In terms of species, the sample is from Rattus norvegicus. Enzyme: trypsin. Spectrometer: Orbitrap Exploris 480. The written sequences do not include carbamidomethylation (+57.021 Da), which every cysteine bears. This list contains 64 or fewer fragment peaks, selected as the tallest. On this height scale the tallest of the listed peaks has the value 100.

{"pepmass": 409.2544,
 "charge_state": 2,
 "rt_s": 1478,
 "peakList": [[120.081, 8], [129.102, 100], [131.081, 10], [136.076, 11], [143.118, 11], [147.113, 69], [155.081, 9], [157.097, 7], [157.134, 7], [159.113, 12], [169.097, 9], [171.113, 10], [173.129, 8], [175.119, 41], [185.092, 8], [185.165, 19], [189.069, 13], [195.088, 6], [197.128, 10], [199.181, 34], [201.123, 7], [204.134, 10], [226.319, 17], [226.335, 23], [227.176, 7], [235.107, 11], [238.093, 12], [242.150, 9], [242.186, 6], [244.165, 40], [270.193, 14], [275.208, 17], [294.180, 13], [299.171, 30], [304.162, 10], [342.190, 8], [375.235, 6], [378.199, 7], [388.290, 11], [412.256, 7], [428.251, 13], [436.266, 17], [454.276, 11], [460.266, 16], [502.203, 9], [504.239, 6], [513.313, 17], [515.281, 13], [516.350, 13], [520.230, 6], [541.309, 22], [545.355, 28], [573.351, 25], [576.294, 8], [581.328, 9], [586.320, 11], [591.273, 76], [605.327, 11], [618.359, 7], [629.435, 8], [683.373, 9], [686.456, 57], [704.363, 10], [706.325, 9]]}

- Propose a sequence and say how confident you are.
  MGIQLKK, 90%

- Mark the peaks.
  129.102 is y1-18; 147.113 is y1; 686.456 is y6; 275.208 is y2; 516.350 is y4; 189.069 is b2; 388.290 is y3; 629.435 is y5
Probably co-isolated: RLPSSPASPSPK (3+), giving 244.165 is y2; 270.193 is b2; 428.251 is y4; 454.276 is b4; 515.281 is y5; 541.309 is b5; 586.320 is y6; 683.373 is y7